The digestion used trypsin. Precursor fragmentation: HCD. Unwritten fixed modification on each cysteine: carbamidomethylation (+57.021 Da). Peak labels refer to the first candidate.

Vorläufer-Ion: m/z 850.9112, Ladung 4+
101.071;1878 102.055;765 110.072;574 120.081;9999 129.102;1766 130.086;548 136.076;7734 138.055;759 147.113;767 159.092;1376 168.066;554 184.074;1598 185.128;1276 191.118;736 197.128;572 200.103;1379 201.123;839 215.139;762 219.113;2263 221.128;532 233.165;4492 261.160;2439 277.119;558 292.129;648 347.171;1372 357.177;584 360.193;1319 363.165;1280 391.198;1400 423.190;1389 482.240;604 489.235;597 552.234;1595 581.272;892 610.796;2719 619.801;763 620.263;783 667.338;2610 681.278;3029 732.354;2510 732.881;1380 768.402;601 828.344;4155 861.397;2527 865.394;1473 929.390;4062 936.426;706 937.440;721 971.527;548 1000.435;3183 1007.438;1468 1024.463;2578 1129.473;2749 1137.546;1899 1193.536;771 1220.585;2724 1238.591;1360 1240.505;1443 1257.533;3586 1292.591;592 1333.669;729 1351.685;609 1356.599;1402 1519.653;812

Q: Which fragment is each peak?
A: 147.113 -> y1 +K, 423.190 -> y3 +M[Oxidation]E, 552.234 -> y4 +E, 681.278 -> y5 +E, 828.344 -> y6 +F, 929.390 -> y7 +T, 1000.435 -> y8 +A, 1129.473 -> y9 +E, 1257.533 -> y10 +Q, 1356.599 -> y11 +V, 1519.653 -> y12 +Y, 261.160 -> b2 +FI, 732.354 -> b6, 861.397 -> b7 +E, 1024.463 -> b8 +Y, 1137.546 -> b9 +I, 1238.591 -> b10 +T, 1351.685 -> b11 +I, 129.102 -> y1-H2O, 130.086 -> y1-NH3, 865.394 -> y7-CH4SO, 936.426 -> y8-CH4SO, 1193.536 -> y10-CH4SO, 1240.505 -> y10-NH3, 620.263 -> y10-H2O 2+, 1007.438 -> b8-NH3, 1220.585 -> b10-H2O, 1333.669 -> b11-H2O, 233.165 -> a2, 185.128 -> internal-IA, 191.118 -> internal-AF-CO, 197.128 -> internal-IT-H2O, 200.103 -> internal-AQ, 215.139 -> internal-IT, 219.113 -> internal-AF, 277.119 -> internal-FE, 292.129 -> internal-QY, 347.171 -> internal-FAQ, 357.177 -> internal-NIE, 363.165 -> internal-AQY, 391.198 -> internal-QYV, 101.071 -> imm(Q), 102.055 -> imm(E), 120.081 -> imm(F), 136.076 -> imm(Y)

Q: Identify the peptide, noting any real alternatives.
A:
- FIEDNIEYITIIAFAQYVQEATFEEM[Oxidation]EK [99%]

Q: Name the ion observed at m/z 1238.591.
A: That peak, m/z 1238.591, is b10: the first 10 residues (FIEDNIEYIT), charge 1+.

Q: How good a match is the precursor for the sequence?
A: Error +1.4 ppm vs. calculated m/z 850.9100.

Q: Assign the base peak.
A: m/z 120.081 is imm(F): the immonium ion of phenylalanine.

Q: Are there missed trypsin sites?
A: No, none.